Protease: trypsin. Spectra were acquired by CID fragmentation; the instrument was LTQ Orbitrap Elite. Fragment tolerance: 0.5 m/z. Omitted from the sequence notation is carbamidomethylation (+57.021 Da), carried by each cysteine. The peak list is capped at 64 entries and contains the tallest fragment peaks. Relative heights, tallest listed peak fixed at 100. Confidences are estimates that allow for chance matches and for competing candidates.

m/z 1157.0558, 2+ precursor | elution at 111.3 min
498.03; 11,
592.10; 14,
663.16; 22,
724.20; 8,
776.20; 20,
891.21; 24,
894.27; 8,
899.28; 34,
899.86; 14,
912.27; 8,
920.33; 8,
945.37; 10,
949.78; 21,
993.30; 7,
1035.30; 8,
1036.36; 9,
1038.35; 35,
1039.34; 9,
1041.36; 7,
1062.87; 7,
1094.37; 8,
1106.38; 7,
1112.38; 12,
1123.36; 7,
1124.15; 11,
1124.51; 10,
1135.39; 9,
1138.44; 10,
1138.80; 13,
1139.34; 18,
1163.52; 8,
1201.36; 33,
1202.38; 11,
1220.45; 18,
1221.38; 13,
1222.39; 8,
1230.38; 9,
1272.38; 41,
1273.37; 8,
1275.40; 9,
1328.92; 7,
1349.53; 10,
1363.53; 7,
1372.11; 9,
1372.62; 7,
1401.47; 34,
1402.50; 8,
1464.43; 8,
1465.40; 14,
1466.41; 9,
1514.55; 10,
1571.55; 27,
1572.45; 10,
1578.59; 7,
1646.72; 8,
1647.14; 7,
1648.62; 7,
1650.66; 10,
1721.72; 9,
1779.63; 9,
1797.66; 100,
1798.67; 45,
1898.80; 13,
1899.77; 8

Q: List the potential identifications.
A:
  IGLMTPEGLEAYFDIAGSSADR (99%)

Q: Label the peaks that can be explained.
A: 1797.66 -> y17, 1798.67 -> y17 13C, 1272.38 -> y12, 1038.35 -> y10, 1401.47 -> y13, 899.28 -> y17 2+, 1201.36 -> y11, 1571.55 -> y15, 891.21 -> y9, 663.16 -> y7, 949.78 -> y18 2+, 776.20 -> y8, 592.10 -> y6, 1898.80 -> y18, 1112.38 -> b11, 498.03 -> b5-H2O, 1202.38 -> y11 13C, 1650.66 -> b15, 1572.45 -> y15 13C, 1514.55 -> y14, 1779.63 -> y17-H2O, 1721.72 -> b16, 1275.40 -> b12, 1039.34 -> y10 13C, 1094.37 -> b11-H2O, 912.27 -> b9, 724.20 -> b7-H2O, 1899.77 -> y18 13C, 894.27 -> b9-H2O, 1402.50 -> y13 13C, 1273.37 -> y12 13C, 1041.36 -> b10, 1062.87 -> y20-H2O 2+

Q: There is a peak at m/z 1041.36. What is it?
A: That's b10 at m/z 1041.36, in other words the first 10 residues (IGLMTPEGLE), charge 1+.